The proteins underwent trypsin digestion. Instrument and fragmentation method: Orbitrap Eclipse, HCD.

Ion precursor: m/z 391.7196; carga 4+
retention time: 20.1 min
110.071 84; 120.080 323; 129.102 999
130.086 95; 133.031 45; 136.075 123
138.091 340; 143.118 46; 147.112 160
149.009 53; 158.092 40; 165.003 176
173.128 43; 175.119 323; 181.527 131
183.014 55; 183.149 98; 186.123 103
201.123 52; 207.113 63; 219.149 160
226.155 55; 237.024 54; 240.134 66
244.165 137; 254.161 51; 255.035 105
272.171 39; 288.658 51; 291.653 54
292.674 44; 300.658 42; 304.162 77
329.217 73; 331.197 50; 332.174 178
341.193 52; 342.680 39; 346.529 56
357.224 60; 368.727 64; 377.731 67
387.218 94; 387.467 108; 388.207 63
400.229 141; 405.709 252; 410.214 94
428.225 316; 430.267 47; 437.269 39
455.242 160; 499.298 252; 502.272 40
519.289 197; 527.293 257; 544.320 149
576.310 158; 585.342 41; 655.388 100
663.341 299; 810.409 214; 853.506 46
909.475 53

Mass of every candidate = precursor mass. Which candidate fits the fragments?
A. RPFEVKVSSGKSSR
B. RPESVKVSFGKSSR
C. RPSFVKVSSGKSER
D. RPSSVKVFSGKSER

Answer: D
b and y ions matched: 2 for A, 3 for B, 10 for C and 18 for D.

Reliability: 99%
Peak labels:
immonium F: 120.080
y1-NH3: 158.092
y1: 175.119
int. GK: 186.123
b2: 254.161
y5^2: 288.658
y2: 304.162
y6^2: 332.174
b3: 341.193
y9^3: 346.529
b7-H2O^2: 368.727
b7^2: 377.731
precursor-H2O^4: 387.218
precursor-NH3^4: 387.467
a4: 400.229
y7^2: 405.709
b4-H2O: 410.214
b4: 428.225
y8^2: 455.242
a5: 499.298
y4: 519.289
b5: 527.293
y5: 576.310
b6: 655.388
y6: 663.341
y7: 810.409
y8: 909.475